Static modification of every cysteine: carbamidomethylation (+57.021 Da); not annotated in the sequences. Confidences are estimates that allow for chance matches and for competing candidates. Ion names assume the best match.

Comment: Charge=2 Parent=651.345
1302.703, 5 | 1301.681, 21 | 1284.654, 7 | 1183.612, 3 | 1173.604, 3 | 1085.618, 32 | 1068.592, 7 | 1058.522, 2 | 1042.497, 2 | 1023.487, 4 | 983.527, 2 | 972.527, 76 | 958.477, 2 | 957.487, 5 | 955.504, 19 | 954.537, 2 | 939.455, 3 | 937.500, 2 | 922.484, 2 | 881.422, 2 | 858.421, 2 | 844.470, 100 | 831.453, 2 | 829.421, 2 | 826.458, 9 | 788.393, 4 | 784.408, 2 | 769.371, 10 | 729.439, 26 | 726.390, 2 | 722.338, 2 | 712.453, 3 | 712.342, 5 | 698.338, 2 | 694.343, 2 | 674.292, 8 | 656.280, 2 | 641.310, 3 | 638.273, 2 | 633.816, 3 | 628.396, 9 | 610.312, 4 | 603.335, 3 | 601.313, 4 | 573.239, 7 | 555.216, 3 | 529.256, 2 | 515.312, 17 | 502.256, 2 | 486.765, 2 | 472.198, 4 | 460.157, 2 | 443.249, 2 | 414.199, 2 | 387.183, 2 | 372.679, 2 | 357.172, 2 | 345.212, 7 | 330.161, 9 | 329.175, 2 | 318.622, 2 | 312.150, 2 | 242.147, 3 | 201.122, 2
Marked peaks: 201.122 is int. VT; 242.147 is int. LQ; 312.150 is b3-H2O; 330.161 is b3; 345.212 is y3; 357.172 is int. DLQ; 472.198 is int. DLQD; 486.765 is y9^2; 515.312 is y5; 573.239 is b5; 628.396 is y6; 656.280 is b6-H2O; 674.292 is b6; 729.439 is y7; 769.371 is b7-H2O; 826.458 is y8-H2O; 844.470 is y8; 858.421 is b8; 939.455 is b9-H2O; 955.504 is y9-NH3; 957.487 is b9; 972.527 is y9; 1058.522 is b10; 1068.592 is y10-NH3; 1085.618 is y10; 1183.612 is y11-NH3; 1301.681 is precursor
Peptide matches:
1) TDLQDTIAVTPK	99%
PTMs: none | Chemical formula: C56H96N14O21 | Matched intensity: 80% | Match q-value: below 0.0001 | Observed mass: 1300.675 Da | Stretches of unproven order: T1-D2, P11-K12

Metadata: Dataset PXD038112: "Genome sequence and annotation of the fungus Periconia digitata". The analysed material came from Periconia digitata. Conditions of this sample: strain: Y3 (CNCM I-4278); material: mycelium. Peptides were produced with trypsin as the protease. Tandem mass spectra were obtained on timsTOF Pro.